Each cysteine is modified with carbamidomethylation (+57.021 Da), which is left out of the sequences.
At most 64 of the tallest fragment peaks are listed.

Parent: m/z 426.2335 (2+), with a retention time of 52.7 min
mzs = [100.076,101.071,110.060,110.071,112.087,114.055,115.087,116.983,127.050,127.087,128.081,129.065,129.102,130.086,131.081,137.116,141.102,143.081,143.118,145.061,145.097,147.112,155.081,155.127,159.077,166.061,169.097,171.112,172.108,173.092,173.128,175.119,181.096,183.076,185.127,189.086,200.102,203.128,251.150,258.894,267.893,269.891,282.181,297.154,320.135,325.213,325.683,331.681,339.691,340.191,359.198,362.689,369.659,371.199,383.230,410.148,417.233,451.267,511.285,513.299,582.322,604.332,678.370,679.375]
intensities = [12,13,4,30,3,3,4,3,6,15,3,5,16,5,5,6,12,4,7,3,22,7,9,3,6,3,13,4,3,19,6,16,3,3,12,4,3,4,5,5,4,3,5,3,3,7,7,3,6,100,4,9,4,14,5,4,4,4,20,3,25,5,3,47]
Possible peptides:
1. [+43.0058]-EPAVAPPK	possible, 60%
Measured neutral mass: 850.452 Da
Peak assignments:
y1-H2O+ 129.10
y1+ 147.11
y1-NH3+ 130.09
prec-H2O++ 417.23
a1+ 145.06

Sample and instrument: The specimen is from Homo sapiens. The sample: material: breast tumour tissue (FFPE) spiked with super-SILAC mix. The peptide ions were fragmented by HCD.